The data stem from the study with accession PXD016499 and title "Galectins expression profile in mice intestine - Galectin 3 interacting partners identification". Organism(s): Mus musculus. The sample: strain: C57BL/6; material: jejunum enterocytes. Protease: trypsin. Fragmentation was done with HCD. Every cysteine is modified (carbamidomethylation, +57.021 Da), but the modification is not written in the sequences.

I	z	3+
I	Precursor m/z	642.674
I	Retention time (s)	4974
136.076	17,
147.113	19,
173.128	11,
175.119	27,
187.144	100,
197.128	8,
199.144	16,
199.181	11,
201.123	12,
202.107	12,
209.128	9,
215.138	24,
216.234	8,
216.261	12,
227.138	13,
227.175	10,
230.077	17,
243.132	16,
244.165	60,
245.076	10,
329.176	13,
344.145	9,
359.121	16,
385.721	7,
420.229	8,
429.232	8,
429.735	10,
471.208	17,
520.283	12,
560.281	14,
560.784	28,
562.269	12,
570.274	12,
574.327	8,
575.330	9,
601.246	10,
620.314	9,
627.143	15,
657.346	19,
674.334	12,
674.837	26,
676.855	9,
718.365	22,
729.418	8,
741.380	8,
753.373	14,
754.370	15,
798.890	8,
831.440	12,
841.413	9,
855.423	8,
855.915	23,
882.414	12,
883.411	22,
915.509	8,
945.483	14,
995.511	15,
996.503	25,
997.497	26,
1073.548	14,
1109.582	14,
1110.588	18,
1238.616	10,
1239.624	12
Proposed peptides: {"(ac)-IAEDVVALQNLGVSHYR": 0.90}
PTMs: acetylation on the N-terminus
Monoisotopic mass: 1925.0007 Da
Share of listed intensity explained: 18%
Bond coverage: 9 of 16
Protein: Lactase/phlorizin hydrolase (Lct, F8VPT3)
Position in protein: 1436-1452
Protein's organism: Mus musculus
Neutral mass: 1925.000 Da
Order not shown by the fragments: I1-A2, E3-D4, V6-L8, G12-V13, S14-Y16
Assigned peaks: imm. Y (136.076), y1 (175.119), a2 (199.144), b2-H2O (209.128), b2 (227.138), b4 (471.208), y4 (562.269), b5 (570.274), y6 (718.365), y7 (831.440), y8 (945.483), y9 (1073.548)